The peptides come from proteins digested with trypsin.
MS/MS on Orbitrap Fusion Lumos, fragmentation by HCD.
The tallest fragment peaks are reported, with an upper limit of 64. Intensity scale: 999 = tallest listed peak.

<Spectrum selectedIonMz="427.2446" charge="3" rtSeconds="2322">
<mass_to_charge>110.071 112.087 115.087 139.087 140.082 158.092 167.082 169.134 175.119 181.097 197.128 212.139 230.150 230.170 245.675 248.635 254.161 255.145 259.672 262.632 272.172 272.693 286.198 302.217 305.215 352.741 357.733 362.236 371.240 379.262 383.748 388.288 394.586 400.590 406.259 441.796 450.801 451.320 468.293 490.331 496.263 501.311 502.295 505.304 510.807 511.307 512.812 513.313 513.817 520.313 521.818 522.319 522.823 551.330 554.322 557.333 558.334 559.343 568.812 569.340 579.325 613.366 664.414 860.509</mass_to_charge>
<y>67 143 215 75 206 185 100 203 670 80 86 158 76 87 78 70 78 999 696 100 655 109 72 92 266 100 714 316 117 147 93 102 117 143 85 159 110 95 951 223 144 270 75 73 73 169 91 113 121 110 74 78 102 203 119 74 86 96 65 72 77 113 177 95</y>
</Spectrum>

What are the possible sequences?
[TMTpro]-GRIT[Phospho]PVPR
Certainty: 0.99

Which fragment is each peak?
255.15 (y(2)-NH3), 468.29 (y(4)), 357.73 (b(4)-H3PO4++), 259.67 (b(2)++), 175.12 (y(1)), 272.17 (y(2)), 362.24 (b(1)), 501.31 (b(2)-NH3), 305.22 (intact tag), 169.13 (PV-CO internal), 551.33 (y(5)-H3PO4), 158.09 (y(1)-NH3), 664.41 (y(6)-H3PO4), 112.09 (imm R-NH3), 394.59 (precursor-H3PO4+++), 371.24 (y(3)), 197.13 (PV internal), 406.26 (b(5)-H3PO4++), 254.16 (y(2)-H2O)

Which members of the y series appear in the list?
y1, y2, y3 and y4.